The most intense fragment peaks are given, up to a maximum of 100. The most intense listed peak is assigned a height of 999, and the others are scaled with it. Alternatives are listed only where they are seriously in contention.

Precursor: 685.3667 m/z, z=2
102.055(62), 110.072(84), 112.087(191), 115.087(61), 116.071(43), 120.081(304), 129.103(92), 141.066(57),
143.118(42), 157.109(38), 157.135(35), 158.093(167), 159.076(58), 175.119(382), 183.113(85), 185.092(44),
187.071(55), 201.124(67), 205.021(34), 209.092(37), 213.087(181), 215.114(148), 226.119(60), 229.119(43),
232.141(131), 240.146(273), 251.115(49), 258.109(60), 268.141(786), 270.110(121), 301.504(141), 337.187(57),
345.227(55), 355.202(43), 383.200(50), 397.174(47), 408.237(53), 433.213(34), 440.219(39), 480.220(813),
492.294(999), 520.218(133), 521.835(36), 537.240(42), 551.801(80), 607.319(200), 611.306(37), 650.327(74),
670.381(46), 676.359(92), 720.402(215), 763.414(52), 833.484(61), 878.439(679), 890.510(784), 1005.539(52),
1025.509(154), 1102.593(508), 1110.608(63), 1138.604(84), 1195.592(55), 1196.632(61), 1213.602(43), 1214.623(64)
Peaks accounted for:
| m/z | ion |
|---|---|
| 112.087 | immonium R-NH3 |
| 120.081 | immonium F |
| 157.109 | y1-H2O |
| 158.093 | y1-NH3 |
| 175.119 | y1 |
| 185.092 | internal-PD-CO |
| 201.124 | internal-LD-CO |
| 213.087 | internal-PD |
| 215.114 | y2-NH3 |
| 229.119 | internal-LD |
| 232.141 | y2 |
| 240.146 | a2 |
| 251.115 | b2-NH3 |
| 268.141 | b2 |
| 270.110 | internal-PDG |
| 345.227 | y3 |
| 480.220 | b4 |
| 492.294 | y4 |
| 520.218 | b5-NH3 |
| 537.240 | b5 |
| 551.801 | y10^2 |
| 607.319 | y5 |
| 611.306 | internal-PDGLLD |
| 650.327 | b6 |
| 676.359 | p-H2O^2 |
| 720.402 | y6 |
| 763.414 | b7 |
| 833.484 | y7 |
| 878.439 | b8 |
| 890.510 | y8 |
| 1005.539 | y9 |
| 1025.509 | b9 |
| 1102.593 | y10 |
| 1138.604 | b10 |
Rank 1: [Gln->pyro-Glu]-QRPDGLLDFLGR, probability 99%
Mods: cyclisation to pyroglutamate on the N-terminus | Calculated mass: 1368.7150 Da | Error: +2.8 ppm | Backbone bonds with an ion: 10 of 11 | Protein match: Amino acid adenylation domain-containing protein (OGH68_30815, A0ABY6IFC3) | Residues: 3037-3048 | Residues whose order the peaks leave open: Q1-R2

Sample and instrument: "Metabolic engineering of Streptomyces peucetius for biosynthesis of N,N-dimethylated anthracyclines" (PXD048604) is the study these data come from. Taxonomy: Streptomyces peucetius subsp. caesius. The digestion used trypsin. How were the spectra acquired? On Q Exactive HF, using HCD.